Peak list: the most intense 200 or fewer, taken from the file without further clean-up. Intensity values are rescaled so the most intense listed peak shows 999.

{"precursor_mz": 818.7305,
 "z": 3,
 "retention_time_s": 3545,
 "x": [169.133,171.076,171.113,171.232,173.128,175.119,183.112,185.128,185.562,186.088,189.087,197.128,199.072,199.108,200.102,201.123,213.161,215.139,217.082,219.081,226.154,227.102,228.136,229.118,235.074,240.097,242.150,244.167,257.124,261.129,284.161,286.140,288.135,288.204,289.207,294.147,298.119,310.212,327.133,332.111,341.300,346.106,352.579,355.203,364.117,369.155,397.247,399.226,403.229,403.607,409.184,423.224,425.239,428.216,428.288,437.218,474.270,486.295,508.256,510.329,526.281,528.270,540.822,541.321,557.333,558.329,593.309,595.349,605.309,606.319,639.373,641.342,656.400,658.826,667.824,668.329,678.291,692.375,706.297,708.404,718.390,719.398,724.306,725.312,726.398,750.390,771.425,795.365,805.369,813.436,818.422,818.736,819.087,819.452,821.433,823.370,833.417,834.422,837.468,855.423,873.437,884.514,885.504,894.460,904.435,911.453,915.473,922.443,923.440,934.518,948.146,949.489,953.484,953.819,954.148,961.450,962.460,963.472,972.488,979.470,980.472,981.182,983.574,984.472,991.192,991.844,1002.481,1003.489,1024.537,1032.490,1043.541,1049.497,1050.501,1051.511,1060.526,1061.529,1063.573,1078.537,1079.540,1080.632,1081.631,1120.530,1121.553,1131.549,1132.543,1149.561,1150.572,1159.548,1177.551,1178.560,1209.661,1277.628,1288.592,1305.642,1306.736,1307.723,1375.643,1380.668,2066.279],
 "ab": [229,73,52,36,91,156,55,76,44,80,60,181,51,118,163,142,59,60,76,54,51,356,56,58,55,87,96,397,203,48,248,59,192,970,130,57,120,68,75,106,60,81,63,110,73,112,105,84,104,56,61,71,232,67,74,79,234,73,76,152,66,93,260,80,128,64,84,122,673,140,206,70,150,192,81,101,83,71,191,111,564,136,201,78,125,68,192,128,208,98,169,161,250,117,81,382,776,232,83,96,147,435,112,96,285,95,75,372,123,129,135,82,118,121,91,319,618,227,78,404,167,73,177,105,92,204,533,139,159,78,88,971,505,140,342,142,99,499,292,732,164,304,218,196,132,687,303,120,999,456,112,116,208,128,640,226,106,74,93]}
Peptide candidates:
#1 EWAAEHVVGVAQGASEDIMADLR | very strong, 99%
Modifications: none; Backbone bonds with an ion: 17 of 22
Fragment matches: y11 1177.551, y9 1049.497, y2 288.204, y7 833.417, b11 1149.561, y5 605.309, y8 962.460, y6 718.390, y9 isotope 1050.501, b10 1078.537, y11 isotope 1178.560, b9 979.470, b7 823.370, b8 922.443, b10-18 1060.526, b9-18 961.450, y10 1120.530, b11 isotope 1150.572, b10 isotope 1079.540, b8-18 904.435, y4 474.270, y7 isotope 834.422, y12-17 1288.592, b7-18 805.369, int(AQG) 257.124, b6 724.306, b11-18 1131.549, a2 288.135, b13-18(2+) 658.826, b6-18 706.297, b9 isotope 980.472, int(AQ) 200.102, y1 175.119, int(DI-28) 201.123, b10-18 isotope 1061.529, y9 2nd isotope 1051.511, y6 isotope 719.398, b11-18 isotope 1132.543, y2 isotope 289.207, b8 isotope 923.440, y11-18 1159.548, b2-18 298.119, b12 1277.628, b3-18 369.155, int(SED) 332.111, y3 403.229, b13(2+) isotope 668.329, b13(2+) 667.824, int(QG) 186.088, int(AEHV) 437.218, b6 isotope 725.312, int(SE) 217.082, int(AAEH) 409.184, int(SE-28) 189.087, int(DI) 229.118, y5-18(2+) 294.147, int(GVA) 228.136, int(VA) 171.113, int(SE-18) 199.072

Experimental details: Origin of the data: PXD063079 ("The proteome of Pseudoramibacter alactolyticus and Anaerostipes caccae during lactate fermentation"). Species in the dataset: Anaerostipes caccae and Pseudoramibacter alactolyticus. Recorded for this sample: material: cells; time: mid-exponential phase. Digestion protease: trypsin. Instrument and fragmentation method: Q Exactive, HCD.